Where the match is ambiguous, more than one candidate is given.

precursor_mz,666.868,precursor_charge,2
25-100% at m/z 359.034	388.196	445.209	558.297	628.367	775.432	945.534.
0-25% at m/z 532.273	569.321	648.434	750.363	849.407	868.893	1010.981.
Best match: [Formyl]-IVM[Oxidation]GLFGEVVPK, 0.40
Neutral mass: 1331.721 Da
Ions assigned:
- b3, 388.196
- b4, 445.209
- b5, 558.297
- y6, 628.367
- y7, 775.432
- y9, 945.534

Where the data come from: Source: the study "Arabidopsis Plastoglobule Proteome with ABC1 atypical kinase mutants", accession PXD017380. Organism of origin: Arabidopsis thaliana. Sample conditions: strain: Col-0; time: 2.5 weeks growth; medium: soil, 16 hour photoperiod. Digestion was done with trypsin. Instrument of acquisition: Q Exactive.